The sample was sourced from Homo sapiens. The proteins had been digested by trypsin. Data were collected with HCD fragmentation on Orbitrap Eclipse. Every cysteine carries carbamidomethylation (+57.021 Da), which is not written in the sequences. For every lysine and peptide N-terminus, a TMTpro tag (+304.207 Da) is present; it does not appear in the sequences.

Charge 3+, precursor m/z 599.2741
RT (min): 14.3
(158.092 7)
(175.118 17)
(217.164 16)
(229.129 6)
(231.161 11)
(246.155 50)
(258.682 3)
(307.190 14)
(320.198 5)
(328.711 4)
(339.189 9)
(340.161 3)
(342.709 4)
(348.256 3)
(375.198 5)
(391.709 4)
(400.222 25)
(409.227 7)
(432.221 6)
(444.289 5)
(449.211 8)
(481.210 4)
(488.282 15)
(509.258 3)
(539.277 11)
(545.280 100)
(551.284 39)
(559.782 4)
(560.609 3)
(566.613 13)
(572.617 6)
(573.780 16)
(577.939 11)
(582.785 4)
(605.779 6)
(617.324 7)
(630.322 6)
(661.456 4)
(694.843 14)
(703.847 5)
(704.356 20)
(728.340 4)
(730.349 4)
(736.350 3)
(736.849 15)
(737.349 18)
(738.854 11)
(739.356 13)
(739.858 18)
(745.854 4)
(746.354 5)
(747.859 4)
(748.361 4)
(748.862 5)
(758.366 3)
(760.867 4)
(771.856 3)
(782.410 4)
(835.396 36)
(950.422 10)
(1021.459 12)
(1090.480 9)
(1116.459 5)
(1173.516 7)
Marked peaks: y1 +R at 175.12 | y2 +A at 246.16 | y3 +E at 375.20 | y4 +I at 488.28 | y5 +E at 617.32 | y6 +S at 704.36 | y7 +M at 835.40 | y8 +D at 950.42 | y9 +A at 1021.46 | b1²⁺ +R at 231.16 | b5²⁺ at 481.21 | y1-NH3 at 158.09 | y2-NH3 at 229.13 | y10-H3PO4 at 1090.48 | b3-H3PO4²⁺ at 339.19 | b5-H3PO4²⁺ at 432.22 | b8-H3PO4²⁺ at 605.78 | precursor-H3PO4³⁺ at 566.61 | precursor-CH4SO³⁺ at 577.94
Peptide call: RM[Oxidation]S[Phospho]ADMSEIEAR
ID confidence: 99%
Calculated monoisotopic mass: 1794.7966 Da; Mass error: +2.1 ppm; Cleavages seen: 10 of 11; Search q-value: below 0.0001; Species: Homo sapiens; Observed mass: 1794.800 Da